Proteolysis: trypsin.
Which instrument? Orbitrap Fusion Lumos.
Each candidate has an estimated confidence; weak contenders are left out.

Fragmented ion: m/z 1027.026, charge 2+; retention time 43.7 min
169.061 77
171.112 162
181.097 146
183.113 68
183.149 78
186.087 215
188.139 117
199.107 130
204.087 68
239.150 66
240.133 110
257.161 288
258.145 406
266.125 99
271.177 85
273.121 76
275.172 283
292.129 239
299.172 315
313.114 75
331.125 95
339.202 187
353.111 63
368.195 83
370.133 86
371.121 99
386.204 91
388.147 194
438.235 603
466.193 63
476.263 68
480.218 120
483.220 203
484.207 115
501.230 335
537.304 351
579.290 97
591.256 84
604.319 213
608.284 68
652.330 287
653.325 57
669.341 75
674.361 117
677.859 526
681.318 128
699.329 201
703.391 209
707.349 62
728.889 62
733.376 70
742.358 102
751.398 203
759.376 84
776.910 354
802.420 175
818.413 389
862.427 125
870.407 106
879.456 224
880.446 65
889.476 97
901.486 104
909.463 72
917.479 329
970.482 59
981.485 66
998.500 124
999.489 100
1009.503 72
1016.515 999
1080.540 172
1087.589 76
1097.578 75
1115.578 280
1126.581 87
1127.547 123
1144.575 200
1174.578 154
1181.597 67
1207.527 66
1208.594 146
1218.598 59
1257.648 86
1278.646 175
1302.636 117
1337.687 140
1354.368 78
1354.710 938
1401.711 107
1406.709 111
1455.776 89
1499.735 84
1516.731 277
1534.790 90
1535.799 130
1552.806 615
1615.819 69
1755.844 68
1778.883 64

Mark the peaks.
m/z 1016.515: y8
m/z 1354.710: y11
m/z 1552.806: y13
m/z 438.235: y3
m/z 677.859: y11(2+)
m/z 258.145: y2-17
m/z 776.910: y13(2+)
m/z 537.304: y4
m/z 501.230: b5
m/z 299.172: b3
m/z 257.161: y2-18
m/z 652.330: y5
m/z 275.172: y2
m/z 1516.731: b14
m/z 292.129: int. YQ
m/z 879.456: y7
m/z 186.087: int. GQ
m/z 604.319: int. PLQHQ
m/z 703.391: int. PLQHQV
m/z 483.220: b5-18
m/z 751.398: y6
m/z 699.329: b7
m/z 1144.575: y9
m/z 388.147: int. GQSD
m/z 339.202: int. PLQ
m/z 171.112: b2
m/z 1174.578: b11
m/z 181.097: int. PT-18
m/z 1337.687: y11-17
m/z 199.107: int. PT
m/z 1535.799: y13-17
m/z 681.318: b7-18
m/z 862.427: y7-17
m/z 998.500: y8-18
m/z 1127.547: y9-17
m/z 480.218: int. HQVD
m/z 674.361: int. PTPLQH
m/z 1302.636: b12
m/z 484.207: b5-17
m/z 1401.711: b13
m/z 999.489: y8-17
m/z 266.125: int. QH
m/z 331.125: int. QSD
m/z 386.204: b4
m/z 1534.790: y13-18
m/z 1257.648: y10
m/z 271.177: a3
m/z 368.195: b4-18
m/z 273.121: int. GQS
m/z 669.341: y11-17(2+)
m/z 313.114: int. QSD-18
m/z 909.463: b9
m/z 1615.819: b15
m/z 476.263: int. PLQH
m/z 1778.883: b16
m/z 970.482: y17(2+)

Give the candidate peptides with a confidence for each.
LGQSDPTPLQHQVDVYQK
Match confidence: 0.99

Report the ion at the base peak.
What appears at m/z 1016.515 is y8, namely the last 8 residues (HQVDVYQK), charge 1+.

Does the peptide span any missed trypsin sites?
Missed cleavages: none.